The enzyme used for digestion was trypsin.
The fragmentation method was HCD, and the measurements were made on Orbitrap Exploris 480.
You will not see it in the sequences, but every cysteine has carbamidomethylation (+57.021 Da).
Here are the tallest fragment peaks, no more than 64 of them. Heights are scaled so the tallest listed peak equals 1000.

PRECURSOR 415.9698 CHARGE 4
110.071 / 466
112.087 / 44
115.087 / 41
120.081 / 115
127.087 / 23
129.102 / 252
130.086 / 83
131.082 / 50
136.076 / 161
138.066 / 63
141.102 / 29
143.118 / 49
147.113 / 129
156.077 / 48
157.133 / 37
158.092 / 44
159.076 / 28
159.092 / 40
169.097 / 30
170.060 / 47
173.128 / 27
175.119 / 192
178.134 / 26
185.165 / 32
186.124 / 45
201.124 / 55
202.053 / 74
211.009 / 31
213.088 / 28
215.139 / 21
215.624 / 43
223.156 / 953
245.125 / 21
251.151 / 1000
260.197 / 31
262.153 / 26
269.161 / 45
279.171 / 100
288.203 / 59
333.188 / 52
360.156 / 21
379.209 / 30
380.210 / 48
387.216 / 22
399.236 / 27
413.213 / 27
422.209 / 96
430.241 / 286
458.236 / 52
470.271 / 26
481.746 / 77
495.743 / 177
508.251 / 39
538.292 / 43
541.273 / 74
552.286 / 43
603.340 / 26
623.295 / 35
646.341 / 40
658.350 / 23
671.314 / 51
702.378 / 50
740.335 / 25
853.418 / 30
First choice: HIKDHPDFIQPASR
How sure: 99%
Elemental formula: C74H113N23O21
Mass error: +1.2 ppm
Precursor neutral mass: 1659.850 Da
Annotated peaks:
110.071 → H immonium
112.087 → R-NH3 immonium
120.081 → F immonium
127.087 → b_3^3
131.082 → int. AS-CO
141.102 → int. PA-CO
158.092 → y_1-NH3
159.076 → int. AS
169.097 → int. PA
175.119 → y_1
213.088 → int. PD
215.624 → y_4^2
223.156 → a_2
245.125 → y_2-NH3
251.151 → b_2
262.153 → y_2
333.188 → y_3
360.156 → int. PDF
413.213 → y_4-NH3
422.209 → b_7^2
430.241 → y_4
458.236 → y_8-H2O^2
495.743 → b_8^2
541.273 → y_5-NH3
552.286 → b_9^2